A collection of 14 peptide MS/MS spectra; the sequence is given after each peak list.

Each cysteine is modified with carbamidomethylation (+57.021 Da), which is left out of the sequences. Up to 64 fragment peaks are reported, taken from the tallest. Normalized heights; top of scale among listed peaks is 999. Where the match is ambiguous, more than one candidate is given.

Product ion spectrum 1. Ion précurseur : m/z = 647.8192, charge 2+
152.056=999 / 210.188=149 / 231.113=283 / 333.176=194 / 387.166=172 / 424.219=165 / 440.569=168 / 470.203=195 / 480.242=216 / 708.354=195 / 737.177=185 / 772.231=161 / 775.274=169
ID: [Gln->pyro-Glu]-QFQTVDIFGEK
Chance of being right: 0.90
Other contenders: none close
Calculated mass: 1293.6241 Da
Backbone bonds with an ion: 4 of 10
Peak labels:
152.056=999 (unassigned) / 210.188=149 (unassigned) / 231.113=283 (a_2) / 333.176=194 (y_3) / 387.166=172 (b_3) / 424.219=165 (unassigned) / 440.569=168 (unassigned) / 470.203=195 (b_4-H2O) / 480.242=216 (y_4) / 708.354=195 (y_6) / 737.177=185 (unassigned) / 772.231=161 (unassigned) / 775.274=169 (unassigned)

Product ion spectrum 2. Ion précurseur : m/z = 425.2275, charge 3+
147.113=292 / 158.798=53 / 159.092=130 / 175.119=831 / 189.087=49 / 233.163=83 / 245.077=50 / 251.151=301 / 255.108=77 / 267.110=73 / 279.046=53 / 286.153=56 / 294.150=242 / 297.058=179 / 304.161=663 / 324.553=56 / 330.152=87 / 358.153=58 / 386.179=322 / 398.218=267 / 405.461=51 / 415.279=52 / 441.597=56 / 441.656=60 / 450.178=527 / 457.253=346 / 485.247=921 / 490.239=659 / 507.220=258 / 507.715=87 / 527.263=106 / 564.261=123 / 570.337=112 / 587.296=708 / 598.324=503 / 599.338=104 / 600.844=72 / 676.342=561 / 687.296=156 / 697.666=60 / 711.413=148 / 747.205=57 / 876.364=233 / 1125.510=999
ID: DRNVLIICDR
Chance of being right: 0.99
Other contenders: none close
Calculated mass: 1272.6609 Da
Backbone bonds with an ion: 6 of 9
Peak labels:
147.113=292 (unassigned) / 158.798=53 (unassigned) / 159.092=130 (unassigned) / 175.119=831 (y_1) / 189.087=49 (unassigned) / 233.163=83 (unassigned) / 245.077=50 (unassigned) / 251.151=301 (unassigned) / 255.108=77 (b_2-NH3) / 267.110=73 (unassigned) / 279.046=53 (unassigned) / 286.153=56 (unassigned) / 294.150=242 (unassigned) / 297.058=179 (unassigned) / 304.161=663 (unassigned) / 324.553=56 (unassigned) / 330.152=87 (unassigned) / 358.153=58 (unassigned) / 386.179=322 (b_3) / 398.218=267 (unassigned) / 405.461=51 (unassigned) / 415.279=52 (unassigned) / 441.597=56 (unassigned) / 441.656=60 (unassigned) / 450.178=527 (y_3) / 457.253=346 (a_4) / 485.247=921 (b_4) / 490.239=659 (unassigned) / 507.220=258 (unassigned) / 507.715=87 (unassigned) / 527.263=106 (unassigned) / 564.261=123 (unassigned) / 570.337=112 (a_5) / 587.296=708 (unassigned) / 598.324=503 (b_5) / 599.338=104 (unassigned) / 600.844=72 (unassigned) / 676.342=561 (y_5) / 687.296=156 (unassigned) / 697.666=60 (unassigned) / 711.413=148 (b_6) / 747.205=57 (unassigned) / 876.364=233 (unassigned) / 1125.510=999 (unassigned)

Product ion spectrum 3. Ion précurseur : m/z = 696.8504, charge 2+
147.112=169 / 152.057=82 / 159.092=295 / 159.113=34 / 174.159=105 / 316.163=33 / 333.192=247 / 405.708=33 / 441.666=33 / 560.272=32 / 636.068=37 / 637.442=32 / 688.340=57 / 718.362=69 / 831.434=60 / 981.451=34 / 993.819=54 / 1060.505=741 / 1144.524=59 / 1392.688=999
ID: RTMSELLNDWK
Chance of being right: 0.90
Other contenders: none close
Calculated mass: 1391.6867 Da
Backbone bonds with an ion: 4 of 10
Peak labels:
147.112=169 (y_1) / 152.057=82 (unassigned) / 159.092=295 (immonium W) / 159.113=34 (unassigned) / 174.159=105 (unassigned) / 316.163=33 (y_2-NH3) / 333.192=247 (y_2) / 405.708=33 (unassigned) / 441.666=33 (unassigned) / 560.272=32 (unassigned) / 636.068=37 (unassigned) / 637.442=32 (unassigned) / 688.340=57 (p-NH3(2+)) / 718.362=69 (b_6) / 831.434=60 (b_7) / 981.451=34 (unassigned) / 993.819=54 (unassigned) / 1060.505=741 (b_9) / 1144.524=59 (unassigned) / 1392.688=999 (p)

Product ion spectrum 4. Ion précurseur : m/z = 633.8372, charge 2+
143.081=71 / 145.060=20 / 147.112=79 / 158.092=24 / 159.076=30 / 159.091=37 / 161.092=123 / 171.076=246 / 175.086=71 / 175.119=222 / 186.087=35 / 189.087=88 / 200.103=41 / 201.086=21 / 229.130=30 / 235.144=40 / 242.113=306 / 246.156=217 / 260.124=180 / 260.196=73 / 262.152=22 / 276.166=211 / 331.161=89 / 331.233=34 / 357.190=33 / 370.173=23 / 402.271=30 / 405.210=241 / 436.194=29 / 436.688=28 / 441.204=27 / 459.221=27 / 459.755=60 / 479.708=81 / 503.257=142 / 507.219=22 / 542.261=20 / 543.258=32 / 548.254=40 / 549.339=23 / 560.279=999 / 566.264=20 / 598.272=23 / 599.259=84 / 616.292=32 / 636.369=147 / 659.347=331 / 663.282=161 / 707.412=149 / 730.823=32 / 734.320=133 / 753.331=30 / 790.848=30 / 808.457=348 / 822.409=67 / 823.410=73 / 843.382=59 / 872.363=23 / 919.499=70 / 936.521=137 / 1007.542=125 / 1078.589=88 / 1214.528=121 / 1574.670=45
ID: TSAAQTASFAALK
Chance of being right: 0.99
Other contenders: none close
Calculated mass: 1265.6616 Da
Backbone bonds with an ion: 11 of 12
Peak labels:
143.081=71 (unassigned) / 145.060=20 (unassigned) / 147.112=79 (y_1) / 158.092=24 (unassigned) / 159.076=30 (unassigned) / 159.091=37 (unassigned) / 161.092=123 (a_2) / 171.076=246 (b_2-H2O) / 175.086=71 (unassigned) / 175.119=222 (unassigned) / 186.087=35 (unassigned) / 189.087=88 (b_2) / 200.103=41 (unassigned) / 201.086=21 (unassigned) / 229.130=30 (unassigned) / 235.144=40 (unassigned) / 242.113=306 (b_3-H2O) / 246.156=217 (unassigned) / 260.124=180 (b_3) / 260.196=73 (y_2) / 262.152=22 (unassigned) / 276.166=211 (unassigned) / 331.161=89 (b_4) / 331.233=34 (y_3) / 357.190=33 (unassigned) / 370.173=23 (unassigned) / 402.271=30 (y_4) / 405.210=241 (unassigned) / 436.194=29 (unassigned) / 436.688=28 (unassigned) / 441.204=27 (b_5-H2O) / 459.221=27 (b_5) / 459.755=60 (y_9-H2O(2+)) / 479.708=81 (unassigned) / 503.257=142 (unassigned) / 507.219=22 (unassigned) / 542.261=20 (b_6-H2O) / 543.258=32 (unassigned) / 548.254=40 (unassigned) / 549.339=23 (y_5) / 560.279=999 (unassigned) / 566.264=20 (unassigned) / 598.272=23 (unassigned) / 599.259=84 (unassigned) / 616.292=32 (unassigned) / 636.369=147 (y_6) / 659.347=331 (unassigned) / 663.282=161 (unassigned) / 707.412=149 (y_7) / 730.823=32 (unassigned) / 734.320=133 (unassigned) / 753.331=30 (unassigned) / 790.848=30 (unassigned) / 808.457=348 (y_8) / 822.409=67 (unassigned) / 823.410=73 (unassigned) / 843.382=59 (unassigned) / 872.363=23 (unassigned) / 919.499=70 (unassigned) / 936.521=137 (y_9) / 1007.542=125 (y_10) / 1078.589=88 (y_11) / 1214.528=121 (unassigned) / 1574.670=45 (unassigned)

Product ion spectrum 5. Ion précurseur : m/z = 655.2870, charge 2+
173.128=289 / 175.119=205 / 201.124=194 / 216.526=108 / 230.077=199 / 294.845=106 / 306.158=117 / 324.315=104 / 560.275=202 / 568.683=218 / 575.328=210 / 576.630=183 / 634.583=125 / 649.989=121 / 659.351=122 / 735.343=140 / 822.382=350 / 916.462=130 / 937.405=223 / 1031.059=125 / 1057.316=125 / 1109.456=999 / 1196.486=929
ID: ISGDDSNSEVMR
Chance of being right: 0.99
Other contenders: none close
Calculated mass: 1308.5616 Da
Backbone bonds with an ion: 7 of 11
Peak labels:
173.128=289 (a_2) / 175.119=205 (y_1) / 201.124=194 (b_2) / 216.526=108 (unassigned) / 230.077=199 (unassigned) / 294.845=106 (unassigned) / 306.158=117 (y_2) / 324.315=104 (unassigned) / 560.275=202 (unassigned) / 568.683=218 (unassigned) / 575.328=210 (unassigned) / 576.630=183 (unassigned) / 634.583=125 (unassigned) / 649.989=121 (unassigned) / 659.351=122 (unassigned) / 735.343=140 (y_6) / 822.382=350 (y_7) / 916.462=130 (unassigned) / 937.405=223 (y_8) / 1031.059=125 (unassigned) / 1057.316=125 (unassigned) / 1109.456=999 (y_10) / 1196.486=929 (y_11)

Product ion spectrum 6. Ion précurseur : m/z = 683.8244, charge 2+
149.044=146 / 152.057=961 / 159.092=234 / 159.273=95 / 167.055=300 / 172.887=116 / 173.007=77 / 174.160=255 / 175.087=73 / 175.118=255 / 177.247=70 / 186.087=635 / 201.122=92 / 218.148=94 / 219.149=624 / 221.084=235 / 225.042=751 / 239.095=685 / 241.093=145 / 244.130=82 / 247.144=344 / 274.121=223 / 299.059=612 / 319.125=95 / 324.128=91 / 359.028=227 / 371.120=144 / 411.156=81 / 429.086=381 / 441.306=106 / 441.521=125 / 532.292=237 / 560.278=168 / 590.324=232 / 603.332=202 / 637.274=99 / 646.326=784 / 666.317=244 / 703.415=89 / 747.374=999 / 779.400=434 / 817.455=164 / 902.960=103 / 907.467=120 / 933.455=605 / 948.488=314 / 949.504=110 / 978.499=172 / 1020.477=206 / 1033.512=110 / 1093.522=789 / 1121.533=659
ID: LCDAQIDQFTR
Chance of being right: 0.90
Other contenders: none close
Calculated mass: 1365.6347 Da
Backbone bonds with an ion: 6 of 10
Peak labels:
149.044=146 (unassigned) / 152.057=961 (unassigned) / 159.092=234 (unassigned) / 159.273=95 (unassigned) / 167.055=300 (unassigned) / 172.887=116 (unassigned) / 173.007=77 (unassigned) / 174.160=255 (unassigned) / 175.087=73 (unassigned) / 175.118=255 (y_1) / 177.247=70 (unassigned) / 186.087=635 (unassigned) / 201.122=92 (unassigned) / 218.148=94 (unassigned) / 219.149=624 (unassigned) / 221.084=235 (unassigned) / 225.042=751 (unassigned) / 239.095=685 (unassigned) / 241.093=145 (unassigned) / 244.130=82 (unassigned) / 247.144=344 (unassigned) / 274.121=223 (b_2) / 299.059=612 (unassigned) / 319.125=95 (unassigned) / 324.128=91 (unassigned) / 359.028=227 (unassigned) / 371.120=144 (unassigned) / 411.156=81 (unassigned) / 429.086=381 (unassigned) / 441.306=106 (unassigned) / 441.521=125 (unassigned) / 532.292=237 (unassigned) / 560.278=168 (unassigned) / 590.324=232 (unassigned) / 603.332=202 (unassigned) / 637.274=99 (unassigned) / 646.326=784 (unassigned) / 666.317=244 (y_5) / 703.415=89 (unassigned) / 747.374=999 (unassigned) / 779.400=434 (y_6) / 817.455=164 (unassigned) / 902.960=103 (unassigned) / 907.467=120 (y_7) / 933.455=605 (unassigned) / 948.488=314 (unassigned) / 949.504=110 (unassigned) / 978.499=172 (y_8) / 1020.477=206 (unassigned) / 1033.512=110 (unassigned) / 1093.522=789 (y_9) / 1121.533=659 (unassigned)

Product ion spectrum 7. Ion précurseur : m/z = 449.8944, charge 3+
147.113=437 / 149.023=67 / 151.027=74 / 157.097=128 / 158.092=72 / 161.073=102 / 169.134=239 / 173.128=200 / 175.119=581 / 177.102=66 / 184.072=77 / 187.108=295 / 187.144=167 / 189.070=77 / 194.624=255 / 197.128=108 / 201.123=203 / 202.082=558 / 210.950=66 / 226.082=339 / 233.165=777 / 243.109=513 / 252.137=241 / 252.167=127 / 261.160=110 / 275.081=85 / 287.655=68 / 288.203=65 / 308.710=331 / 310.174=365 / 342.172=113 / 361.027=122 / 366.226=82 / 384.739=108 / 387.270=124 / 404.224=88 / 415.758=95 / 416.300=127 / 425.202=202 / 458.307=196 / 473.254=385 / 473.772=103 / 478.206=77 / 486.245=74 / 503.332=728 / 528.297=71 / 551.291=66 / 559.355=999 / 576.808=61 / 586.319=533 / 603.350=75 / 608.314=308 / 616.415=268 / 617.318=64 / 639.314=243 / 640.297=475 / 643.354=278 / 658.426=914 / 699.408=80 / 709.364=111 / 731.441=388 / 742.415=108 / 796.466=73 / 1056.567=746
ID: NCQDVDLSLRK
Chance of being right: 0.99
Other contenders: none close
Calculated mass: 1346.6612 Da
Backbone bonds with an ion: 8 of 10
Peak labels:
147.113=437 (y_1) / 149.023=67 (unassigned) / 151.027=74 (unassigned) / 157.097=128 (unassigned) / 158.092=72 (unassigned) / 161.073=102 (unassigned) / 169.134=239 (unassigned) / 173.128=200 (unassigned) / 175.119=581 (unassigned) / 177.102=66 (unassigned) / 184.072=77 (unassigned) / 187.108=295 (unassigned) / 187.144=167 (unassigned) / 189.070=77 (unassigned) / 194.624=255 (unassigned) / 197.128=108 (unassigned) / 201.123=203 (unassigned) / 202.082=558 (unassigned) / 210.950=66 (unassigned) / 226.082=339 (unassigned) / 233.165=777 (unassigned) / 243.109=513 (unassigned) / 252.137=241 (unassigned) / 252.167=127 (y_4(2+)) / 261.160=110 (unassigned) / 275.081=85 (b_2) / 287.655=68 (unassigned) / 288.203=65 (unassigned) / 308.710=331 (y_5(2+)) / 310.174=365 (unassigned) / 342.172=113 (unassigned) / 361.027=122 (unassigned) / 366.226=82 (y_6(2+)) / 384.739=108 (unassigned) / 387.270=124 (unassigned) / 404.224=88 (unassigned) / 415.758=95 (y_7(2+)) / 416.300=127 (y_3) / 425.202=202 (unassigned) / 458.307=196 (unassigned) / 473.254=385 (unassigned) / 473.772=103 (unassigned) / 478.206=77 (unassigned) / 486.245=74 (unassigned) / 503.332=728 (y_4) / 528.297=71 (y_9-H2O(2+)) / 551.291=66 (unassigned) / 559.355=999 (unassigned) / 576.808=61 (unassigned) / 586.319=533 (unassigned) / 603.350=75 (unassigned) / 608.314=308 (y_10-H2O(2+)) / 616.415=268 (y_5) / 617.318=64 (y_10(2+)) / 639.314=243 (unassigned) / 640.297=475 (unassigned) / 643.354=278 (unassigned) / 658.426=914 (unassigned) / 699.408=80 (unassigned) / 709.364=111 (unassigned) / 731.441=388 (y_6) / 742.415=108 (unassigned) / 796.466=73 (unassigned) / 1056.567=746 (y_9-NH3)

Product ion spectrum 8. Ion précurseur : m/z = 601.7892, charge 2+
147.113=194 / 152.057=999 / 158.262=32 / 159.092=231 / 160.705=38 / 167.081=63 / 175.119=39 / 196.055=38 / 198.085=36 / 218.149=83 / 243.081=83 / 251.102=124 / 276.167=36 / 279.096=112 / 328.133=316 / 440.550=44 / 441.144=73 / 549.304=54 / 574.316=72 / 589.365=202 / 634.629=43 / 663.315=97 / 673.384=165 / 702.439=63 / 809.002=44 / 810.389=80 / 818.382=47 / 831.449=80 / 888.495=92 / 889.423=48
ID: [Gln->pyro-Glu]-QMESAVEQVAK
Chance of being right: 0.99
Other contenders: none close
Calculated mass: 1201.5649 Da
Backbone bonds with an ion: 6 of 10
Peak labels:
147.113=194 (y_1) / 152.057=999 (unassigned) / 158.262=32 (unassigned) / 159.092=231 (unassigned) / 160.705=38 (unassigned) / 167.081=63 (unassigned) / 175.119=39 (unassigned) / 196.055=38 (unassigned) / 198.085=36 (unassigned) / 218.149=83 (y_2) / 243.081=83 (b_2) / 251.102=124 (unassigned) / 276.167=36 (unassigned) / 279.096=112 (unassigned) / 328.133=316 (unassigned) / 440.550=44 (unassigned) / 441.144=73 (b_4-H2O) / 549.304=54 (unassigned) / 574.316=72 (y_5) / 589.365=202 (unassigned) / 634.629=43 (unassigned) / 663.315=97 (unassigned) / 673.384=165 (y_6) / 702.439=63 (unassigned) / 809.002=44 (unassigned) / 810.389=80 (unassigned) / 818.382=47 (unassigned) / 831.449=80 (y_8) / 888.495=92 (unassigned) / 889.423=48 (unassigned)

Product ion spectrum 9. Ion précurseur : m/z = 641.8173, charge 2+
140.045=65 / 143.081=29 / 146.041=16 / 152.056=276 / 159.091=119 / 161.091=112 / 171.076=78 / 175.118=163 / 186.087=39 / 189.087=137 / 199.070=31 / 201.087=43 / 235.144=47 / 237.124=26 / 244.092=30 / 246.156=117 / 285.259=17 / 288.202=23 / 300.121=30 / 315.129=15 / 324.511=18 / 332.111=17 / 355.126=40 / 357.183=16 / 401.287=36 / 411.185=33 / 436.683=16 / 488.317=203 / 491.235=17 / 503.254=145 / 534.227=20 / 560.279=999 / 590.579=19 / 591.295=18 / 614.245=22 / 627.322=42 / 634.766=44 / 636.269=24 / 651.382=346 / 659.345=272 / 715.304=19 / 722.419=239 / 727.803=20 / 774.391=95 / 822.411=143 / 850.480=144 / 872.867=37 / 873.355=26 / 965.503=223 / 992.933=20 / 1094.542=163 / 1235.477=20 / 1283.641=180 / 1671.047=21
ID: TSEDQAYSLIR
Chance of being right: 0.99
Other contenders: none close
Calculated mass: 1281.6201 Da
Backbone bonds with an ion: 10 of 10
Peak labels:
140.045=65 (unassigned) / 143.081=29 (unassigned) / 146.041=16 (unassigned) / 152.056=276 (unassigned) / 159.091=119 (unassigned) / 161.091=112 (a_2) / 171.076=78 (b_2-H2O) / 175.118=163 (y_1) / 186.087=39 (unassigned) / 189.087=137 (b_2) / 199.070=31 (unassigned) / 201.087=43 (unassigned) / 235.144=47 (unassigned) / 237.124=26 (unassigned) / 244.092=30 (unassigned) / 246.156=117 (unassigned) / 285.259=17 (unassigned) / 288.202=23 (y_2) / 300.121=30 (b_3-H2O) / 315.129=15 (internal-DQA) / 324.511=18 (unassigned) / 332.111=17 (internal-SED) / 355.126=40 (unassigned) / 357.183=16 (unassigned) / 401.287=36 (y_3) / 411.185=33 (unassigned) / 436.683=16 (unassigned) / 488.317=203 (y_4) / 491.235=17 (unassigned) / 503.254=145 (unassigned) / 534.227=20 (unassigned) / 560.279=999 (unassigned) / 590.579=19 (unassigned) / 591.295=18 (y_10(2+)) / 614.245=22 (b_6-H2O) / 627.322=42 (unassigned) / 634.766=44 (unassigned) / 636.269=24 (unassigned) / 651.382=346 (y_5) / 659.345=272 (unassigned) / 715.304=19 (unassigned) / 722.419=239 (y_6) / 727.803=20 (unassigned) / 774.391=95 (unassigned) / 822.411=143 (unassigned) / 850.480=144 (y_7) / 872.867=37 (unassigned) / 873.355=26 (unassigned) / 965.503=223 (y_8) / 992.933=20 (unassigned) / 1094.542=163 (y_9) / 1235.477=20 (unassigned) / 1283.641=180 (unassigned) / 1671.047=21 (unassigned)

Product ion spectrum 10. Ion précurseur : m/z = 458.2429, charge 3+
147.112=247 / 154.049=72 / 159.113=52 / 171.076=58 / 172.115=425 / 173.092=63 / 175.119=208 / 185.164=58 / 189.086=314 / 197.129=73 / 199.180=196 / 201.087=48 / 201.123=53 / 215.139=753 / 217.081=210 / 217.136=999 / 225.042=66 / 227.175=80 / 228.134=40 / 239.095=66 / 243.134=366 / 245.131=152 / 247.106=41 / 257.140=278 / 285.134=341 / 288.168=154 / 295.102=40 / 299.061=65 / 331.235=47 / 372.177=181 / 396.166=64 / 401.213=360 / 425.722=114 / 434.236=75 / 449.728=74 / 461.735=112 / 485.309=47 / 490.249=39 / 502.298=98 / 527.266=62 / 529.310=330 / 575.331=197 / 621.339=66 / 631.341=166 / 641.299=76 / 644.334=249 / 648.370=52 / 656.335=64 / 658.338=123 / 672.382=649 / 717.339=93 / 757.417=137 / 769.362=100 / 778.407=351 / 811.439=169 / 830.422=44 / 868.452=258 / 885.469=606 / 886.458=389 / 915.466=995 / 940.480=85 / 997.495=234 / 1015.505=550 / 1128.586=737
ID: MIIEELDKPER
Chance of being right: 0.99
Other contenders: none close
Calculated mass: 1371.7068 Da
Backbone bonds with an ion: 9 of 10
Peak labels:
147.112=247 (unassigned) / 154.049=72 (unassigned) / 159.113=52 (unassigned) / 171.076=58 (unassigned) / 172.115=425 (unassigned) / 173.092=63 (unassigned) / 175.119=208 (y_1) / 185.164=58 (unassigned) / 189.086=314 (unassigned) / 197.129=73 (unassigned) / 199.180=196 (unassigned) / 201.087=48 (unassigned) / 201.123=53 (unassigned) / 215.139=753 (unassigned) / 217.081=210 (unassigned) / 217.136=999 (a_2) / 225.042=66 (unassigned) / 227.175=80 (unassigned) / 228.134=40 (unassigned) / 239.095=66 (unassigned) / 243.134=366 (unassigned) / 245.131=152 (b_2) / 247.106=41 (unassigned) / 257.140=278 (unassigned) / 285.134=341 (unassigned) / 288.168=154 (unassigned) / 295.102=40 (unassigned) / 299.061=65 (unassigned) / 331.235=47 (unassigned) / 372.177=181 (internal-IEE) / 396.166=64 (unassigned) / 401.213=360 (y_3) / 425.722=114 (unassigned) / 434.236=75 (unassigned) / 449.728=74 (unassigned) / 461.735=112 (unassigned) / 485.309=47 (unassigned) / 490.249=39 (unassigned) / 502.298=98 (unassigned) / 527.266=62 (unassigned) / 529.310=330 (y_4) / 575.331=197 (unassigned) / 621.339=66 (y_10(2+)) / 631.341=166 (unassigned) / 641.299=76 (unassigned) / 644.334=249 (y_5) / 648.370=52 (unassigned) / 656.335=64 (unassigned) / 658.338=123 (unassigned) / 672.382=649 (unassigned) / 717.339=93 (unassigned) / 757.417=137 (y_6) / 769.362=100 (unassigned) / 778.407=351 (unassigned) / 811.439=169 (unassigned) / 830.422=44 (unassigned) / 868.452=258 (y_7-H2O) / 885.469=606 (unassigned) / 886.458=389 (y_7) / 915.466=995 (unassigned) / 940.480=85 (unassigned) / 997.495=234 (y_8-H2O) / 1015.505=550 (y_8) / 1128.586=737 (y_9)

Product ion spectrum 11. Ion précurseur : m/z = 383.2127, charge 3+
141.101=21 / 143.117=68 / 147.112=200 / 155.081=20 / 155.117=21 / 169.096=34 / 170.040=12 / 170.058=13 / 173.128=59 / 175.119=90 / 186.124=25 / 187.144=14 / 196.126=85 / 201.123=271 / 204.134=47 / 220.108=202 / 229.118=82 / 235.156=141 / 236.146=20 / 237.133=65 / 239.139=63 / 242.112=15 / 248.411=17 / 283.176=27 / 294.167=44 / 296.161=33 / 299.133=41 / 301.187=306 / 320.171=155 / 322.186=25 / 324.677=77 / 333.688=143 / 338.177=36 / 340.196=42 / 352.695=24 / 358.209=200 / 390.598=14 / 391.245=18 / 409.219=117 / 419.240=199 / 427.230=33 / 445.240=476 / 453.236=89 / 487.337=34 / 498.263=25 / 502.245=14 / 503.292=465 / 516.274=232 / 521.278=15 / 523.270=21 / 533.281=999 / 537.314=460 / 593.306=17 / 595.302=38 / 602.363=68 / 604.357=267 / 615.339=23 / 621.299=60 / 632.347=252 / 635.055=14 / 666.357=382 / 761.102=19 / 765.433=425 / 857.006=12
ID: RYVNVASGPGK
Chance of being right: 0.99
Other contenders: none close
Calculated mass: 1146.6146 Da
Backbone bonds with an ion: 9 of 10
Peak labels:
141.101=21 (unassigned) / 143.117=68 (unassigned) / 147.112=200 (y_1) / 155.081=20 (internal-GP) / 155.117=21 (unassigned) / 169.096=34 (unassigned) / 170.040=12 (unassigned) / 170.058=13 (unassigned) / 173.128=59 (unassigned) / 175.119=90 (unassigned) / 186.124=25 (y_2-H2O) / 187.144=14 (unassigned) / 196.126=85 (unassigned) / 201.123=271 (unassigned) / 204.134=47 (y_2) / 220.108=202 (unassigned) / 229.118=82 (unassigned) / 235.156=141 (unassigned) / 236.146=20 (unassigned) / 237.133=65 (unassigned) / 239.139=63 (unassigned) / 242.112=15 (internal-SGP) / 248.411=17 (unassigned) / 283.176=27 (y_3-H2O) / 294.167=44 (unassigned) / 296.161=33 (unassigned) / 299.133=41 (internal-SGPG) / 301.187=306 (y_3) / 320.171=155 (b_2) / 322.186=25 (unassigned) / 324.677=77 (unassigned) / 333.688=143 (unassigned) / 338.177=36 (unassigned) / 340.196=42 (y_4-H2O) / 352.695=24 (unassigned) / 358.209=200 (y_4) / 390.598=14 (unassigned) / 391.245=18 (a_3) / 409.219=117 (unassigned) / 419.240=199 (b_3) / 427.230=33 (y_5-H2O) / 445.240=476 (y_5) / 453.236=89 (unassigned) / 487.337=34 (unassigned) / 498.263=25 (y_6-H2O) / 502.245=14 (unassigned) / 503.292=465 (unassigned) / 516.274=232 (y_6) / 521.278=15 (unassigned) / 523.270=21 (unassigned) / 533.281=999 (b_4) / 537.314=460 (unassigned) / 593.306=17 (unassigned) / 595.302=38 (unassigned) / 602.363=68 (unassigned) / 604.357=267 (a_5) / 615.339=23 (y_7) / 621.299=60 (unassigned) / 632.347=252 (b_5) / 635.055=14 (unassigned) / 666.357=382 (unassigned) / 761.102=19 (unassigned) / 765.433=425 (unassigned) / 857.006=12 (unassigned)

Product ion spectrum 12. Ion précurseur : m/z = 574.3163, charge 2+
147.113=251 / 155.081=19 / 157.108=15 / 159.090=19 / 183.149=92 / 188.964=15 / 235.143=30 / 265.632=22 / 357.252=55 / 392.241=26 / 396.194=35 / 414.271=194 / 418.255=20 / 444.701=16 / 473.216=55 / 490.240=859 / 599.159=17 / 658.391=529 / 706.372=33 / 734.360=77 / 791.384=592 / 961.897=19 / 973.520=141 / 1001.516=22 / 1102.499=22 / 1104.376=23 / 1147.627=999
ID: RAFDPFGPIK
Chance of being right: 0.90
Other contenders: none close
Calculated mass: 1146.6186 Da
Backbone bonds with an ion: 4 of 9
Peak labels:
147.113=251 (y_1) / 155.081=19 (internal-GP) / 157.108=15 (unassigned) / 159.090=19 (unassigned) / 183.149=92 (unassigned) / 188.964=15 (unassigned) / 235.143=30 (unassigned) / 265.632=22 (unassigned) / 357.252=55 (y_3) / 392.241=26 (unassigned) / 396.194=35 (b_7(2+)) / 414.271=194 (y_4) / 418.255=20 (unassigned) / 444.701=16 (unassigned) / 473.216=55 (b_4-NH3) / 490.240=859 (b_4) / 599.159=17 (unassigned) / 658.391=529 (y_6) / 706.372=33 (unassigned) / 734.360=77 (b_6) / 791.384=592 (b_7) / 961.897=19 (unassigned) / 973.520=141 (y_9-H2O) / 1001.516=22 (b_9) / 1102.499=22 (unassigned) / 1104.376=23 (unassigned) / 1147.627=999 (p)

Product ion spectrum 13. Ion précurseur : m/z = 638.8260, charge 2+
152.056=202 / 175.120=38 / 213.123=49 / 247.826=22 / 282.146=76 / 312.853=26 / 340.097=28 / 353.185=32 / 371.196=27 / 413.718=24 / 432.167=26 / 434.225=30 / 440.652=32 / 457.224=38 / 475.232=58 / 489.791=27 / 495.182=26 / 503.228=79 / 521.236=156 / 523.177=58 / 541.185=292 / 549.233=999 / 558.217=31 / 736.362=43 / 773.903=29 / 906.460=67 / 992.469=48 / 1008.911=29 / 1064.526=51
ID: [Acetyl]-AVSAMEVLSEAK
Chance of being right: 0.90
Other contenders: none close
Calculated mass: 1275.6381 Da
Backbone bonds with an ion: 3 of 11
Peak labels:
152.056=202 (unassigned) / 175.120=38 (unassigned) / 213.123=49 (b_2) / 247.826=22 (unassigned) / 282.146=76 (b_3-H2O) / 312.853=26 (unassigned) / 340.097=28 (unassigned) / 353.185=32 (b_4-H2O) / 371.196=27 (b_4) / 413.718=24 (unassigned) / 432.167=26 (unassigned) / 434.225=30 (y_4) / 440.652=32 (unassigned) / 457.224=38 (unassigned) / 475.232=58 (unassigned) / 489.791=27 (unassigned) / 495.182=26 (unassigned) / 503.228=79 (unassigned) / 521.236=156 (unassigned) / 523.177=58 (unassigned) / 541.185=292 (unassigned) / 549.233=999 (unassigned) / 558.217=31 (unassigned) / 736.362=43 (unassigned) / 773.903=29 (unassigned) / 906.460=67 (y_8) / 992.469=48 (unassigned) / 1008.911=29 (unassigned) / 1064.526=51 (y_10)

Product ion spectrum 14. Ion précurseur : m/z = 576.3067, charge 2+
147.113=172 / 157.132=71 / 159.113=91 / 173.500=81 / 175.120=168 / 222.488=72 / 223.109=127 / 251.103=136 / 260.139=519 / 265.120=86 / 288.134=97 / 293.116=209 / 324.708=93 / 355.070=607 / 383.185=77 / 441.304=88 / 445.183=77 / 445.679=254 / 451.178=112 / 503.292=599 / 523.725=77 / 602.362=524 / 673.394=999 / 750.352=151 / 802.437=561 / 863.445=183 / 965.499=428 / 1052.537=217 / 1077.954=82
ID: VSYEAVSLGAR
Chance of being right: 0.99
Other contenders: none close
Calculated mass: 1150.5982 Da
Backbone bonds with an ion: 7 of 10
Peak labels:
147.113=172 (unassigned) / 157.132=71 (unassigned) / 159.113=91 (a_2) / 173.500=81 (unassigned) / 175.120=168 (y_1) / 222.488=72 (unassigned) / 223.109=127 (internal-SY-CO) / 251.103=136 (internal-SY) / 260.139=519 (unassigned) / 265.120=86 (unassigned) / 288.134=97 (unassigned) / 293.116=209 (unassigned) / 324.708=93 (unassigned) / 355.070=607 (unassigned) / 383.185=77 (unassigned) / 441.304=88 (unassigned) / 445.183=77 (unassigned) / 445.679=254 (unassigned) / 451.178=112 (internal-SYEA) / 503.292=599 (y_5) / 523.725=77 (unassigned) / 602.362=524 (y_6) / 673.394=999 (y_7) / 750.352=151 (unassigned) / 802.437=561 (y_8) / 863.445=183 (unassigned) / 965.499=428 (y_9) / 1052.537=217 (y_10) / 1077.954=82 (unassigned)

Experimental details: Taxon: Caenorhabditis elegans. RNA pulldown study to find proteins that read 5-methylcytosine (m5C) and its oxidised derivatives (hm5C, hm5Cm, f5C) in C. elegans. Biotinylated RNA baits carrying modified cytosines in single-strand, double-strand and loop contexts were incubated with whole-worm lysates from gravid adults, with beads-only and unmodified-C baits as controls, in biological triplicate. The digest was prepared with trypsin. Instrument | Q Exactive. Where isotope peaks gave a fragment's charge, it was converted to its singly charged m/z.